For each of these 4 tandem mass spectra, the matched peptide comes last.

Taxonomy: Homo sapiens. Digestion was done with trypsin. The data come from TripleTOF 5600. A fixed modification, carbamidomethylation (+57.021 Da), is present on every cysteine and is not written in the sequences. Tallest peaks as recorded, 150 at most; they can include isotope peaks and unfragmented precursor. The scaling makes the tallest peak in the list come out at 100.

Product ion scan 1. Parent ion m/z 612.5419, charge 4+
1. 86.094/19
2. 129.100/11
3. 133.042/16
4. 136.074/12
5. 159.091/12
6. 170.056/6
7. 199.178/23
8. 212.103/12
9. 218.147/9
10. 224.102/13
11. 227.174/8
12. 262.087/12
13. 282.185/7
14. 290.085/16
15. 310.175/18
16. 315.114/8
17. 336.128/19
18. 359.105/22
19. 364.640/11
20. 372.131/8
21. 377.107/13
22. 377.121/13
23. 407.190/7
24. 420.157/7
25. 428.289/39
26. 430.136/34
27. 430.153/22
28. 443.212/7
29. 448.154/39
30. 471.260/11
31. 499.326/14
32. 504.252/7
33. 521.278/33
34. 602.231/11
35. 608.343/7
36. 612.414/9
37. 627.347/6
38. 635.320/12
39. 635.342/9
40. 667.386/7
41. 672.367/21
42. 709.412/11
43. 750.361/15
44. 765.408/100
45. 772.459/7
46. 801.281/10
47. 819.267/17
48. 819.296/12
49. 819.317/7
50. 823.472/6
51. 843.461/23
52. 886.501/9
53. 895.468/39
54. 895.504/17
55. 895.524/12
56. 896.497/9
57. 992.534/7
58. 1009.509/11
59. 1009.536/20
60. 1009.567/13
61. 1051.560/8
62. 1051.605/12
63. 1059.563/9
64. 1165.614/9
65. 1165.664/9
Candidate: CESAPGCGVWQRPVIDNPNYK [99%]
Chemical formula: C105H159N31O33S2; Theoretical neutral mass: 2446.1158 Da
Peak identities:
ion	m/z
a1	133.042
imm Y	136.074
imm W	159.091
int(NP)	212.103
a2	262.087
b2	290.085
y2	310.175
int(PGC)	315.114
b3-H2O	359.105
b3	377.121
y3-NH3	407.190
a4	420.157
b4-H2O	430.136
b4	448.154
y4-NH3	504.252
y4	521.278
b6	602.231
y10++	608.343
y5	635.320
y11++	672.367
y6	750.361
y12++	765.408
b8-H2O	801.281
b8	819.296
y14++	843.461
y9	1059.563

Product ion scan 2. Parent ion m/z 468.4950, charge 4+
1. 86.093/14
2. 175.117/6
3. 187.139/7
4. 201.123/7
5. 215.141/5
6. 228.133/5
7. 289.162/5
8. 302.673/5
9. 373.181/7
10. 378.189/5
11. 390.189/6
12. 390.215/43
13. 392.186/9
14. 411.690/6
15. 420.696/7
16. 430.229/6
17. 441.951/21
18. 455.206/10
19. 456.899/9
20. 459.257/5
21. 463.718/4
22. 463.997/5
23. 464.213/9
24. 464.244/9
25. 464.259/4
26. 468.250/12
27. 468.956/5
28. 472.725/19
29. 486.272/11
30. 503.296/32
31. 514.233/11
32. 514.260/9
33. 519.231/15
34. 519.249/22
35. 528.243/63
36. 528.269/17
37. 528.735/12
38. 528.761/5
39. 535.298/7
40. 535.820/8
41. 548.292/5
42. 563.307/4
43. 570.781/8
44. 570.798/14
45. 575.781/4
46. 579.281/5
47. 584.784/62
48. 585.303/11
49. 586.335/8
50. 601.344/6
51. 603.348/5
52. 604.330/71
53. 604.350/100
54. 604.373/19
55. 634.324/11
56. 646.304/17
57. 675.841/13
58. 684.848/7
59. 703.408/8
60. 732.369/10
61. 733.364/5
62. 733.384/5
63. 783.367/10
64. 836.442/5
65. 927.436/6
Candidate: RLCTDHGSQLVTITNR [99%]
Chemical formula: C76H131N27O26S; Theoretical neutral mass: 1869.9479 Da
Peak identities:
ion	m/z
y1	175.117
int(TI)	215.141
y2	289.162
y5++	302.673
y3-NH3	373.181
b10+++	390.189
y3	390.215
b6++	392.186
b7-H2O++	411.690
b7++	420.696
b3	430.229
b8-H2O++	455.206
b12+++	456.899
prec-H2O++++	463.997
b8++	464.213
prec-NH3++++	464.244
y8-NH3++	464.259
y4-NH3	486.272
y4	503.296
b9-H2O++	519.231
b9++	528.243
b14+++	528.269
b10-H2O++	575.781
b10++	584.784
y5-H2O	586.335
y11-H2O++	604.330
y5	604.350
b11++	634.324
b5	646.304
b12-H2O++	675.841
b12++	684.848
y6	703.408
b13-H2O++	732.369
b6	783.367
b8	927.436

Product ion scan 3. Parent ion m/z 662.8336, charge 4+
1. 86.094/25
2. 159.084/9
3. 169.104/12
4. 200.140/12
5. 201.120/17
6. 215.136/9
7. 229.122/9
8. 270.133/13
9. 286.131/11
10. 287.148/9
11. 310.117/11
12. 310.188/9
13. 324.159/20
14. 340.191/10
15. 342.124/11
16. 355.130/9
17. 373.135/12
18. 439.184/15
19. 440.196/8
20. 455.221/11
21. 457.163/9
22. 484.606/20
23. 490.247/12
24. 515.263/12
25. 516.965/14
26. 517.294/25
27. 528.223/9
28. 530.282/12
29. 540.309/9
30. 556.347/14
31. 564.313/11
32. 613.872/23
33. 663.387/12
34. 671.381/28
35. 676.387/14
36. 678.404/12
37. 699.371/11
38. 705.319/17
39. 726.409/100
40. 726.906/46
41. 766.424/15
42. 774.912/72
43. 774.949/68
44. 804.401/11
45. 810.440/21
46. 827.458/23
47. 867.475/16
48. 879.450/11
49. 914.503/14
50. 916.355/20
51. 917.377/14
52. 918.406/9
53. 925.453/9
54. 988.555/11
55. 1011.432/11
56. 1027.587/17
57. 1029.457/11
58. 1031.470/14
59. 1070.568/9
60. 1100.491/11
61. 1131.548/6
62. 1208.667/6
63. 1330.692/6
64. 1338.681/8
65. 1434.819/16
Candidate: DLGEGEEGELAPPEDLLGRPQALSR [90%]
Chemical formula: C112H182N32O42; Theoretical neutral mass: 2647.3089 Da
Peak identities:
ion	m/z
imm L/I	86.094
a2	201.120
b2	229.122
int(PPE)	324.159
int(GEGE)	373.135
int(PPED)	439.184
y13+++	484.606
y14+++	516.965
y6	671.381
y13++	726.409
y13++ iso1	726.906
y14-NH3++	766.424
y15++	810.440
y8-NH3	867.475
b9	916.355
b10-H2O	1011.432
b10	1029.457
b11	1100.491
y11-NH3	1208.667

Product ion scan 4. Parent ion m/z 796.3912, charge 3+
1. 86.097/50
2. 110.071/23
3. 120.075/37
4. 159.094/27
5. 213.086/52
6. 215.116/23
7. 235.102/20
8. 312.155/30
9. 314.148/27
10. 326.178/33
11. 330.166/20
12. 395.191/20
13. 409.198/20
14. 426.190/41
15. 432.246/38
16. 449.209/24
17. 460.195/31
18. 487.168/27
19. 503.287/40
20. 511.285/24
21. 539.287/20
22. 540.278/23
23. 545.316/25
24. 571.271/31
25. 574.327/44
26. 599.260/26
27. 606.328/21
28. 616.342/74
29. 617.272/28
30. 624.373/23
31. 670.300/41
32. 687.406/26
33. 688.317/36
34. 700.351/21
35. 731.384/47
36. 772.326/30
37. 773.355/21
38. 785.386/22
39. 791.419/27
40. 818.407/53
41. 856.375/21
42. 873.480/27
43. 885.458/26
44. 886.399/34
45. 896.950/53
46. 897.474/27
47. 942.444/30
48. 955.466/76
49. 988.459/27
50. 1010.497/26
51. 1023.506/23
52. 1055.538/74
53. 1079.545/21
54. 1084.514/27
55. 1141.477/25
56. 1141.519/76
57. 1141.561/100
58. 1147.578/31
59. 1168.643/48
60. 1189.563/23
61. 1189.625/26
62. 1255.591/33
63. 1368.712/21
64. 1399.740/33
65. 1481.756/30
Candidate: QCNTLAWNPLDSNWLAAGLDK [90%]
Chemical formula: C105H159N29O33S; Theoretical neutral mass: 2386.1376 Da
Peak identities:
ion	m/z
imm L/I	86.097
imm W	159.094
y4	432.246
b4-NH3	487.168
y5	503.287
y6	574.327
b5-H2O	599.260
b5	617.272
b6-H2O	670.300
y7	687.406
b6	688.317
y13++	700.351
b7-H2O	856.375
y8	873.480
y11	1189.563
y13	1399.740